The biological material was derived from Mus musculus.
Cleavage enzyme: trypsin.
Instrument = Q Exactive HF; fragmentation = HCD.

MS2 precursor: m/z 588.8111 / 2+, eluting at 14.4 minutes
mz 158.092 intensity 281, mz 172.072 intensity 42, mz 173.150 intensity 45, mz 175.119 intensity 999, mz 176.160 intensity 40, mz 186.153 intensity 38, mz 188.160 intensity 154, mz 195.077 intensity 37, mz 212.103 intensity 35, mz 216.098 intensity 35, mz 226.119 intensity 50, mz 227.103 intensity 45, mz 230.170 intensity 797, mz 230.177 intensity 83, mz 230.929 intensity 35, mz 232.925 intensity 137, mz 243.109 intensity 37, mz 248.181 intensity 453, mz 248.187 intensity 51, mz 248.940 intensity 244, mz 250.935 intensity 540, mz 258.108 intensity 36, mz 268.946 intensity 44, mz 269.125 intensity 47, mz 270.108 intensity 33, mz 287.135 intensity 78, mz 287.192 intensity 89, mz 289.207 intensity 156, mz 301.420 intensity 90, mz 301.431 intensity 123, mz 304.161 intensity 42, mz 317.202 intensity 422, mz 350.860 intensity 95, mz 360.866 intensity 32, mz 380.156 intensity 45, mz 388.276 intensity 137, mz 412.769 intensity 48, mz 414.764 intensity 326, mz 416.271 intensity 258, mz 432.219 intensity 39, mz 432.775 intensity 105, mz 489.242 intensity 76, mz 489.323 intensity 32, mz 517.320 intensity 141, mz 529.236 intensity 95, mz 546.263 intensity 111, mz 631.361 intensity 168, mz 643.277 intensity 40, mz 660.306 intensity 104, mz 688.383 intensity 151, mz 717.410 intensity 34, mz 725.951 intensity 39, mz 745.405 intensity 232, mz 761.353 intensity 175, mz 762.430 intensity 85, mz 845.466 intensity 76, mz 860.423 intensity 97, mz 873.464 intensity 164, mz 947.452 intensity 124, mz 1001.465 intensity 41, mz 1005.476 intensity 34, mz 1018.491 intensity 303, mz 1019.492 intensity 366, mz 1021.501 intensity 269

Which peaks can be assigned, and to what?
y1-NH3 at 158.092, int(NG) at 172.072, y1 at 175.119, int(TN) at 216.098, cleaved tag at 230.170, int(GGQ) at 243.109, int(QE) at 258.108, y2-NH3 at 287.135, a1 at 289.207, y2 at 304.161, b1 at 317.202, a2 at 388.276, b2 at 416.271, y3 at 432.219, y4 at 489.242, a3 at 489.323, b3 at 517.320, y5-NH3 at 529.236, y5 at 546.263, b4 at 631.361, y6-NH3 at 643.277, y6 at 660.306, b5 at 688.383, a6 at 717.410, b6 at 745.405, y7 at 761.353, a7 at 845.466, y8 at 860.423, b7 at 873.464

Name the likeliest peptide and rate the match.
  (tmt)-SVTNGGQER (prob. 99%)

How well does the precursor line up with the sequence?
Error in ppm: -1.8 (calculated m/z 588.8122).

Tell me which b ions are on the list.
b1, b2, b3, b4, b5, b6 and b7.